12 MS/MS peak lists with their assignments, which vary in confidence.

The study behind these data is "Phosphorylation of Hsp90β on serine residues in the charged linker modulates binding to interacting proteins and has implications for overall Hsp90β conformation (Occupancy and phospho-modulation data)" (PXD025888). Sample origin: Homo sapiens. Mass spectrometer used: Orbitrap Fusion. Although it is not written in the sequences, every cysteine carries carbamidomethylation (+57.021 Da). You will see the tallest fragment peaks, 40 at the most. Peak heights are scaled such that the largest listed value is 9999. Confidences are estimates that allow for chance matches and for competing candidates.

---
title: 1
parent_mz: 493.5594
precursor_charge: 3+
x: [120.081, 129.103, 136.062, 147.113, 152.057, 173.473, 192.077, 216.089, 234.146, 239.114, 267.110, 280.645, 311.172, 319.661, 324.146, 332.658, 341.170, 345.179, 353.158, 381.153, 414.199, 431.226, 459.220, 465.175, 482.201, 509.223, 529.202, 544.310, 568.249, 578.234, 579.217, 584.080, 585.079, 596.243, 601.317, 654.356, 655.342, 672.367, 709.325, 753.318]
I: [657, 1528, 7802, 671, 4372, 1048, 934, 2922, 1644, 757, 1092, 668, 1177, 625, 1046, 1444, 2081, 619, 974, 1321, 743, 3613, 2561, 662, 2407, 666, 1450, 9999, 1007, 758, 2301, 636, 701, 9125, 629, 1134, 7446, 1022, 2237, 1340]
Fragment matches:
* 544.310 = y5-H3PO4
* 596.243 = b5
* 431.226 = y4-H3PO4
* 482.201 = b4
* 579.217 = b5-NH3
* 709.325 = b6
* 234.146 = y2
* 129.103 = y1-H2O
* 529.202 = y4
* 753.318 = y6-NH3
* 381.153 = HEN internal
* 267.110 = HE internal
* 672.367 = y6-H3PO4
* 568.249 = a5
* 353.158 = b3
* 578.234 = b5-H2O
* 239.114 = TH internal
* 147.113 = y1
* 465.175 = b4-NH3
* 345.179 = y3-NH3
First choice: NTHENIQLS[Phospho]QSK [fairly confident, 90%]; NTHENIQLSQS[Phospho]K [doubtful, 5%]
Error: +0.1 ppm
Bonds covered: 7 of 11
Order not shown by the fragments: N1-H3, Q7-L8, S9-Q10

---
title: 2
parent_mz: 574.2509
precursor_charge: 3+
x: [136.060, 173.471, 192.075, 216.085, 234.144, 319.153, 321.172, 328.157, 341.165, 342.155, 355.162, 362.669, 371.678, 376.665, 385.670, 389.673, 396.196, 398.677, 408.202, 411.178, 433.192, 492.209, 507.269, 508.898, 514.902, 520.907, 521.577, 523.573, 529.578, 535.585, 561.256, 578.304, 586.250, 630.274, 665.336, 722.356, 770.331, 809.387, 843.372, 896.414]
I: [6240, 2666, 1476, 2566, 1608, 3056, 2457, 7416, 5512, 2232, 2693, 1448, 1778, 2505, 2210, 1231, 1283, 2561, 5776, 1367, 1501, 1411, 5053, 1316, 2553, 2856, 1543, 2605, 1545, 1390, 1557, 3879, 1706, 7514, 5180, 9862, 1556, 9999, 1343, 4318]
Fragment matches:
* 809.387 = y9
* 722.356 = y8
* 630.274 = b6-H3PO4
* 328.157 = b3-NH3
* 408.202 = y4
* 665.336 = y7
* 507.269 = y5
* 896.414 = y10
* 578.304 = y6
* 321.172 = y3
* 234.144 = y2
* 561.256 = b5
* 396.196 = y9-H2O^2+
First choice: TSRDTS[Phospho]PSSGSAVSSSK [fairly confident, 90%]
Error: -0.2 ppm
Bonds covered: 10 of 16
Order not shown by the fragments: T1-T5, S6-P7, S16-K17

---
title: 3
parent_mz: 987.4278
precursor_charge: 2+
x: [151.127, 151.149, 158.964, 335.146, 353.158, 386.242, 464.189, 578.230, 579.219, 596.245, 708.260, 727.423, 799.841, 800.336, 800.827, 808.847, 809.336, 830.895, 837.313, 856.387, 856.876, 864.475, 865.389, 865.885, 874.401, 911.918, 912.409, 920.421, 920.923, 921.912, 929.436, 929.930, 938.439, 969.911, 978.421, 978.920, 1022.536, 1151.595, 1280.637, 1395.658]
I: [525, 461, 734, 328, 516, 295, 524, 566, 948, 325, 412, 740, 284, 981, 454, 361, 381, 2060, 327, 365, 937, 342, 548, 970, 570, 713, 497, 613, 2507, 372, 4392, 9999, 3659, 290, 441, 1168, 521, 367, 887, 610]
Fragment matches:
* 938.439 = precursor-H3PO4^2+
* 830.895 = y15-H3PO4^2+
* 978.920 = precursor-NH3^2+
* 865.885 = b16-H3PO4^2+ isotope
* 579.219 = b5-NH3
* 1280.637 = y12-H3PO4
* 727.423 = y7-H3PO4
* 1395.658 = y13-H3PO4
* 874.401 = y16-H3PO4^2+
* 578.230 = b5-H2O
* 865.389 = b16-H3PO4^2+
* 464.189 = b4-NH3
* 1022.536 = y10-H3PO4
* 353.158 = b3
* 978.421 = precursor-H2O^2+
* 708.260 = b6-NH3
* 809.336 = b15-H3PO4^2+ isotope
* 1151.595 = y11-H3PO4
* 808.847 = b15-H3PO4^2+
* 864.475 = y8-H3PO4
* 335.146 = b3-H2O
* 837.313 = b7-NH3
* 596.245 = b5
* 386.242 = y4-H3PO4
First choice: QSHQDEETGHGQRGS[Phospho]IK [confident, 98%]
Error: +1.1 ppm
Bonds covered: 2 of 16
Order not shown by the fragments: Q1-H3, Q4-D5, E6-K17

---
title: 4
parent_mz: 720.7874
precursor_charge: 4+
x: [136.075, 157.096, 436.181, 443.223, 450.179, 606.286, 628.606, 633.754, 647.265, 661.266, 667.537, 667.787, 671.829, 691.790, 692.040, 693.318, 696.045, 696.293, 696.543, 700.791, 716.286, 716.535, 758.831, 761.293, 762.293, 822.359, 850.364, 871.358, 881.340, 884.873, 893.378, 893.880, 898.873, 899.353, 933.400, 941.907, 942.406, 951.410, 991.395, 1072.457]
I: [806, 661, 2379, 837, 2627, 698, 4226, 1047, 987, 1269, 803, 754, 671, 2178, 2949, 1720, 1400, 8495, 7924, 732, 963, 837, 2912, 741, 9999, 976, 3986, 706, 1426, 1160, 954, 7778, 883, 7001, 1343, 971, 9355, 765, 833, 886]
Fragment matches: nothing assigned
First choice: unknown

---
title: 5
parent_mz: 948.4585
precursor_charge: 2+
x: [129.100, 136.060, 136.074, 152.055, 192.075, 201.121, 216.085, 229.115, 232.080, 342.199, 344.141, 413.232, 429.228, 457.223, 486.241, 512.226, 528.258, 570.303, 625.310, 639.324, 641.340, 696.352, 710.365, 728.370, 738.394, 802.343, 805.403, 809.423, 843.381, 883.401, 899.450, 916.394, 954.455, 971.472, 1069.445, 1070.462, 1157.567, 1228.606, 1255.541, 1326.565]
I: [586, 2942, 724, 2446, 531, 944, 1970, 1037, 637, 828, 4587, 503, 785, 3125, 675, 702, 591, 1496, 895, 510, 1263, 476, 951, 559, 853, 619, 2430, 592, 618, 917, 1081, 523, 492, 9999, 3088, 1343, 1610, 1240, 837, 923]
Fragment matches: nothing assigned
First choice: no confident match

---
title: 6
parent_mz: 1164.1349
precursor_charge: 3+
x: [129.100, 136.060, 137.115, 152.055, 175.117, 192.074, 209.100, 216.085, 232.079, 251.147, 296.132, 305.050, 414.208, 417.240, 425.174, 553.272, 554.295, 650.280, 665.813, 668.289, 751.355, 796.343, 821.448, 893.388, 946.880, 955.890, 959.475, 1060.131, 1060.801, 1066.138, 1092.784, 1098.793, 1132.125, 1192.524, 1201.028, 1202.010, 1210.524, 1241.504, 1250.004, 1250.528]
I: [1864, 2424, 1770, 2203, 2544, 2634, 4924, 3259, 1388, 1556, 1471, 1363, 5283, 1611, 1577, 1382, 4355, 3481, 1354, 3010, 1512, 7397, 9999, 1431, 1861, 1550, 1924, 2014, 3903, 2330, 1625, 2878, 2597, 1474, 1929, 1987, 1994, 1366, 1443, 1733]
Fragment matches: nothing assigned
First choice: no confident match

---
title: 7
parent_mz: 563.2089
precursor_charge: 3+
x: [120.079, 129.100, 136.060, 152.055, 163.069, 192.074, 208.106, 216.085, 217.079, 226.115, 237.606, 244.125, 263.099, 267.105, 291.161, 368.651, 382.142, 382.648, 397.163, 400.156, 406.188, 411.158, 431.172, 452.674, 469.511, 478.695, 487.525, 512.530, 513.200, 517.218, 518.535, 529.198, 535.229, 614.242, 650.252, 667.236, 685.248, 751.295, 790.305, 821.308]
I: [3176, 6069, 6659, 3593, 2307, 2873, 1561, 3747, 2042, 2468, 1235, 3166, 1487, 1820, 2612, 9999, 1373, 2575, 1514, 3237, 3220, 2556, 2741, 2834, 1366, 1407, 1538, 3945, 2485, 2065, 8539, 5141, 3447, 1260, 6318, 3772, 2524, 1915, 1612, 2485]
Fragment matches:
* 650.252 = y6
* 529.198 = b4
* 535.229 = y5
* 400.156 = b3
* 406.188 = y4
* 120.079 = Imm-F
* 291.161 = y3
* 685.248 = b6-H3PO4
* 163.069 = y2
* 517.218 = y5-H2O
* 751.295 = y7
* 790.305 = y8-H2O
* 263.099 = b2
* 382.142 = b3-H2O
First choice: FDHESS[Phospho]PGTDEDKSG [fairly confident, 90%]; FDHES[Phospho]SPGTDEDKSG [doubtful, 10%]
Error: +0.1 ppm
Bonds covered: 9 of 14
Order not shown by the fragments: F1-D2, S5-G8, S14-G15

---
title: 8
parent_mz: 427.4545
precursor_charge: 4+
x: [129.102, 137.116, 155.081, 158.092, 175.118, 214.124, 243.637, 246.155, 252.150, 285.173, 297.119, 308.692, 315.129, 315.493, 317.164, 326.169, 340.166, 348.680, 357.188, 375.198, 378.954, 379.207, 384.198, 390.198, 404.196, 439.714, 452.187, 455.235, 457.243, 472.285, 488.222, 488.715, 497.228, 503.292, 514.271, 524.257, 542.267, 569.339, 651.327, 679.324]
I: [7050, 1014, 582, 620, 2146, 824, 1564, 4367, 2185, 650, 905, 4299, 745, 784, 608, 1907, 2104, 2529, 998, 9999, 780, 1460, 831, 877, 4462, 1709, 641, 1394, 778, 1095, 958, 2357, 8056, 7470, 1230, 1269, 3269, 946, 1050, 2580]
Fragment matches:
* 375.198 = y3
* 497.228 = b10-H3PO4^2+
* 503.292 = y4
* 404.196 = b8-H3PO4^2+
* 246.155 = y2
* 308.692 = y5^2+
* 542.267 = b6-H3PO4
* 679.324 = b7-H3PO4
* 252.150 = y4^2+
* 175.118 = y1
* 340.166 = b7-H3PO4^2+
* 439.714 = b9-H3PO4^2+
* 243.637 = y4-NH3^2+
* 455.235 = b5-H3PO4
* 357.188 = y3-H2O
* 384.198 = b4-H3PO4
* 457.243 = y8-NH3^2+
* 315.129 = QAD internal
* 452.187 = HQAD internal
* 158.092 = y1-NH3
First choice: RS[Phospho]ASASHQADIKEAR [tentative, 55%]; RSAS[Phospho]ASHQADIKEAR [doubtful, 35%]; RSASAS[Phospho]HQADIKEAR [doubtful, 10%]

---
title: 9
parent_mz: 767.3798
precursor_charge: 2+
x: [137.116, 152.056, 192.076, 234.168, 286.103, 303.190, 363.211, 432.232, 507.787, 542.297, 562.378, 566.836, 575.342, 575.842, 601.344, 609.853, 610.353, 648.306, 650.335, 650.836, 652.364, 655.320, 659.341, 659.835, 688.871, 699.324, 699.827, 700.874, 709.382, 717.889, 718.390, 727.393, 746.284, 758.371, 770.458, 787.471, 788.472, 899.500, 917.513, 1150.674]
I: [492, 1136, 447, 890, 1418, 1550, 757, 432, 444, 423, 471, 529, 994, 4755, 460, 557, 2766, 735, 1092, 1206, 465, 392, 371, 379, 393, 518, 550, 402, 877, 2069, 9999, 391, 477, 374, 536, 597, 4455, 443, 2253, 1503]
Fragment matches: nothing assigned
First choice: unidentified

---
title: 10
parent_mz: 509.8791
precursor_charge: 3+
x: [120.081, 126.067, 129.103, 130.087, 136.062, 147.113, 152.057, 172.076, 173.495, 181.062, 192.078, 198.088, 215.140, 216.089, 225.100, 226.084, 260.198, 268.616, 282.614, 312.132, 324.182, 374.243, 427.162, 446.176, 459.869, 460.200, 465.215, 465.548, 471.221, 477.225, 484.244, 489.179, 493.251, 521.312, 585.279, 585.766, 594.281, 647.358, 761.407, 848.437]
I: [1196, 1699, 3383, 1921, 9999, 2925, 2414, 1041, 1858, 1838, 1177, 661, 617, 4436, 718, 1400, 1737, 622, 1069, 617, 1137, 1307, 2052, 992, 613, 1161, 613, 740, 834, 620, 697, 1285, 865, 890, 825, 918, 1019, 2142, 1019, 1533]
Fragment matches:
* 129.103 = y1-H2O
* 147.113 = y1
* 647.358 = y6-H3PO4
* 427.162 = b4-H2O
* 130.087 = y1-NH3
* 260.198 = y2
* 848.437 = y8-H3PO4
* 226.084 = b2-NH3
* 374.243 = y3
* 120.081 = Imm-F
* 324.182 = y6-H3PO4^2+
* 282.614 = b5-H2O^2+
* 761.407 = y7-H3PO4
* 594.281 = y11-H3PO4^2+
* 521.312 = y4
* 493.251 = y9-H3PO4^2+
* 225.100 = b2-H2O
* 477.225 = precursor-H3PO4^3+
* 312.132 = b3-H2O
First choice: QNSDHSNGS[Phospho]FNLK [fairly confident, 95%]
Error: +0.2 ppm
Bonds covered: 4 of 12
Order not shown by the fragments: Q1-S9

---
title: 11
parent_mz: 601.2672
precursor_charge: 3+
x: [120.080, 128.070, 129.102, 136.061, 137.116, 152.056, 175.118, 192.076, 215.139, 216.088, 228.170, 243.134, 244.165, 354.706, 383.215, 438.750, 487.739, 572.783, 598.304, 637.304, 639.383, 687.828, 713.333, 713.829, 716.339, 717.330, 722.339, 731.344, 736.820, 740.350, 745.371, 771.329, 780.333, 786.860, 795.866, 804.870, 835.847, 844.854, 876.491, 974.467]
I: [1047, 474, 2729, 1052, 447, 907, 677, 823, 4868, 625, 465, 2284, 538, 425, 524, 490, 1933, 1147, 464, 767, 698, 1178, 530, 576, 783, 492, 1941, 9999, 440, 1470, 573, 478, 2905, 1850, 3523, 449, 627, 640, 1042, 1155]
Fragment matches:
* 731.344 = y13-H3PO4^2+
* 215.139 = a2
* 795.866 = y14-H3PO4^2+
* 780.333 = y13^2+
* 243.134 = b2
* 687.828 = y12-H3PO4^2+
* 572.783 = y10-H3PO4^2+
* 120.080 = Imm-F
* 637.304 = y11-H3PO4^2+
* 175.118 = y1
* 844.854 = y14^2+
* 835.847 = y14-H2O^2+
* 745.371 = y6
* 383.215 = y3
* 771.329 = y13-H2O^2+
* 598.304 = y5
* 736.820 = y12^2+
First choice: LESTES[Phospho]RSSFSQHAR [doubtful, 35%]; LESTESRSS[Phospho]FSQHAR [doubtful, 30%]; LESTESRS[Phospho]SFSQHAR [doubtful, 30%]

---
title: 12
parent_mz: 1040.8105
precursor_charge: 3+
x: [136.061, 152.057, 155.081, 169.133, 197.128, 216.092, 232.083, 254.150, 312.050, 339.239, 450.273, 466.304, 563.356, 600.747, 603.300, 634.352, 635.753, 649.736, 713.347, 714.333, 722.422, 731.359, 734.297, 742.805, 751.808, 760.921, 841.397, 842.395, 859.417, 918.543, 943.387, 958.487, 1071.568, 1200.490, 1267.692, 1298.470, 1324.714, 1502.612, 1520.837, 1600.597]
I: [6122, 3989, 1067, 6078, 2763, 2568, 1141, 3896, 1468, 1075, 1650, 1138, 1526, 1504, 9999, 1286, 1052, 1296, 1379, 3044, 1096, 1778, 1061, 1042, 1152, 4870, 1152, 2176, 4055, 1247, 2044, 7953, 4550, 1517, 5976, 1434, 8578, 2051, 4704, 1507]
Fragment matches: nothing assigned
First choice: no confident match